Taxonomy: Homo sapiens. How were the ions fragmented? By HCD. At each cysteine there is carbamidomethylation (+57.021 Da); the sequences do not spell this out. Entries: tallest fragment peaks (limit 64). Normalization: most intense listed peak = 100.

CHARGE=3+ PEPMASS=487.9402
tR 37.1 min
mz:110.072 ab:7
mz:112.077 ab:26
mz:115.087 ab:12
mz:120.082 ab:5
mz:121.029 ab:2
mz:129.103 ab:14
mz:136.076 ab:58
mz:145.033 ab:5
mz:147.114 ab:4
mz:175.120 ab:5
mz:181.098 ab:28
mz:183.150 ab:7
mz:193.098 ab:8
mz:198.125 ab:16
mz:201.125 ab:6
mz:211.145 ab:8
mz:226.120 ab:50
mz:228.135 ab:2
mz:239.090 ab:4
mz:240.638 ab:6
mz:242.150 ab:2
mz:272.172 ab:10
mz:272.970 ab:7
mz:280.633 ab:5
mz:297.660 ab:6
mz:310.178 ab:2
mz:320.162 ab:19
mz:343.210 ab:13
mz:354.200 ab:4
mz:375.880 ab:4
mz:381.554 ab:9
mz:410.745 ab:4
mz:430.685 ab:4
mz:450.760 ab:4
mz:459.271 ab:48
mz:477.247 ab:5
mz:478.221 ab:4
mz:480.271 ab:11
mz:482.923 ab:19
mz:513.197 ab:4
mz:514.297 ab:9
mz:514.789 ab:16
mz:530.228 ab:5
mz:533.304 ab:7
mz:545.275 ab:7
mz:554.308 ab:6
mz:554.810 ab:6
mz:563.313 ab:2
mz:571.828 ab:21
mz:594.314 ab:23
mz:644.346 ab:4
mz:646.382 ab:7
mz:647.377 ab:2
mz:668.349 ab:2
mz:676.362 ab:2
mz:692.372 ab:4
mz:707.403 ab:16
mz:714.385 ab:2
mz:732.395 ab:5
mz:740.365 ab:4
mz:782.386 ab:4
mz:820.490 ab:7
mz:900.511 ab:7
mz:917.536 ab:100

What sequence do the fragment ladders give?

Precursor neutral mass is 1460.799 Da (m/z 487.9402, charge state 3+).

Beginning at water plus a proton (19.018), read the y ions from the C-terminus:
y1 175.120: +156.102 = R
y2 272.172: +97.052 = P
y3 343.210: +71.038 = A
y4 480.271: +137.061 = H
y5 594.314: +114.043 = N
y6 707.403: +113.089 = L/I
y7 820.490: +113.087 = L/I
y8 917.536: +97.046 = P
Gap between the last y ion and the whole peptide (MH+): 544.27 = a gap of unknown composition

Starting from a proton (1.007), the b series reads from the N-terminus:
b2 320.162: +319.155 = maybe R + Y; order not shown
b4 545.275: +225.113 = maybe P + Q; order not shown

Sequence with mass gaps: <gap 319.155><gap 225.113>PLLNHAPR. L = Leu or Ile.

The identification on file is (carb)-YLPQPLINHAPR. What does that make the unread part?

The gap of 319.155 is (carb)-YL, calculated 319.153.
The gap of 225.113 is PQ, calculated 225.111.
Whole peptide: calculated 1460.789 Da, measured 1460.799.

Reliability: confident
Explained peaks: immonium H = 110.072 | immonium Y = 136.076 | y1 = 175.120 | int(LP-CO) = 183.150 | int(PQ-CO) = 198.125 | int(LP) = 211.145 | int(PQ) = 226.120 | int(IN) = 228.135 | y4^2 = 240.638 | y2 = 272.172 | y5^2 = 297.660 | b2 = 320.162 | y3 = 343.210 | y6^2 = 354.200 | y10^3 = 381.554 | y7^2 = 410.745 | y8-NH3^2 = 450.760 | y8^2 = 459.271 | y4 = 480.271 | y9-NH3^2 = 514.789 | b4 = 545.275 | y10-NH3^2 = 563.313 | y10^2 = 571.828 | y5 = 594.314 | b11^2 = 644.346 | y6 = 707.403 | y7 = 820.490 | y8-NH3 = 900.511 | y8 = 917.536